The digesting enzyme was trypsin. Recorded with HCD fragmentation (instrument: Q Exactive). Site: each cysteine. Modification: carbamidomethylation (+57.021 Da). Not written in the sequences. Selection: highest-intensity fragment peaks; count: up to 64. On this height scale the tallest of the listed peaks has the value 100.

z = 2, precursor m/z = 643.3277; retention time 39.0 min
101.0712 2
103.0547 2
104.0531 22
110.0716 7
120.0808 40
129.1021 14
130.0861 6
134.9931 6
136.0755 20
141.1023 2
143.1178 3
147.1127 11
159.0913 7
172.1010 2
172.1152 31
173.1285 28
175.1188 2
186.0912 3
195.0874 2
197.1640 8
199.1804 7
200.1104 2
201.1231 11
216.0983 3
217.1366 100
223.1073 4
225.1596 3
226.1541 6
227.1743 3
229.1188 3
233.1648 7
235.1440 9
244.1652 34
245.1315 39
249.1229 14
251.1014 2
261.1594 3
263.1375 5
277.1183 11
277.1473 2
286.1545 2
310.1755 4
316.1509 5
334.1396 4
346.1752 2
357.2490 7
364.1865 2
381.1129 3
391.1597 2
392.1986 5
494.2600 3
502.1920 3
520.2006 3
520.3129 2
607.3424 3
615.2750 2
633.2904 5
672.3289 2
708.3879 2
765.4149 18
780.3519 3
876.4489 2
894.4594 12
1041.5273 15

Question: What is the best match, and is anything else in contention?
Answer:
1. MLFEGTSYLPK | very strong

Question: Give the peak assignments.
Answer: y1 = 147.11, y2 = 244.17, y3 = 357.25, y4 = 520.31, y5 = 607.34, y6 = 708.39, y7 = 765.41, y8 = 894.46, y9 = 1041.53, b2 = 245.13, b3 = 392.20, y1-18 = 129.10, y1-17 = 130.09, y2-18 = 226.15, y8-18 = 876.45, a2 = 217.14, internal SY-28 = 223.11, internal LF-28 = 233.16, internal FE-28 = 249.12, internal SY = 251.10, internal LF = 261.16, internal FE = 277.12, internal FEG = 334.14, internal SYL-18 = 346.18, internal SYL = 364.19, immonium M = 104.05, immonium F = 120.08, immonium Y = 136.08

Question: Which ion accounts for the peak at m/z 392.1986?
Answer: What appears at m/z 392.1986 is b3, namely the first 3 residues (MLF), charge 1+.

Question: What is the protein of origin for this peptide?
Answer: Apolipoprotein B-100 (LOC123723740, A0A1S3M8S7), residues 631 to 641 (shared; other genes: 1).